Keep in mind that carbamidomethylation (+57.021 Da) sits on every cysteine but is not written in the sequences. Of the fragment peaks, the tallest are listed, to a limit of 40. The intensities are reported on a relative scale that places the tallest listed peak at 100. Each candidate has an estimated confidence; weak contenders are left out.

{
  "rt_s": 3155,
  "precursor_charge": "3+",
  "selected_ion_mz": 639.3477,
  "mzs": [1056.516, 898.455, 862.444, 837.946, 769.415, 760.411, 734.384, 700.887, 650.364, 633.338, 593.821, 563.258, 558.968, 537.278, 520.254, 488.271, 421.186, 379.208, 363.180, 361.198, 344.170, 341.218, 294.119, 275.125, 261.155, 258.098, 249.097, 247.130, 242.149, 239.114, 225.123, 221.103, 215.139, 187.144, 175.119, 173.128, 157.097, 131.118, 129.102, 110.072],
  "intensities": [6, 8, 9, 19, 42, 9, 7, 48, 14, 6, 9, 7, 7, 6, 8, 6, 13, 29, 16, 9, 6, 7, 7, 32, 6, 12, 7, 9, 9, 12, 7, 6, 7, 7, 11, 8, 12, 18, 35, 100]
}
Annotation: 175.119 y1 +R, 363.180 y3 +MG, 563.258 y5 +AE, 537.278 y10++, 593.821 y11++ +L, 650.364 y12++ +L, 700.887 y13++ +T, 769.415 y14++ +H, 837.946 y15++ +H, 558.968 y15+++, 242.149 b2 +IQ, 379.208 b3 +H, 898.455 y8-NH3, 1056.516 y10-NH3, 760.411 y14-H2O++, 225.123 b2-NH3, 361.198 b3-H2O, 633.338 precursor-H2O+++, 187.144 TL-CO internal, 215.139 TL internal, 221.103 HT-H2O internal, 239.114 HT internal, 247.130 HH-CO internal, 275.125 HH internal, 110.072 H immonium
Suggested sequence: IQHHTLLASPVRAEMGR
Reliability: very strong, 99%
Modified residues: none
Calculated mass: 1915.0210 Da
Bond coverage: 9 of 16
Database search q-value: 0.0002
Species: Bos taurus
Neutral mass: 1915.021 Da
Order taken from the database: I1-Q2, A8-R12, A13-E14, M15-G16

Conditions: The study's record names Homo sapiens and Mus musculus. The study profiles the proteome of exosomes and exomeres from cancer cell lines, tissue explants, plasma and other bodily fluids to find pan-exosome markers and cancer-specific exosomal protein biomarkers. Experimental condition: strain: Pan02 (pancreatic cancer cell line); material: exosomes from cell culture supernatant; extract: sequential ultracentrifugation, tryptic digest. The peptides result from digestion with trypsin. For these spectra the fragmentation method was HCD.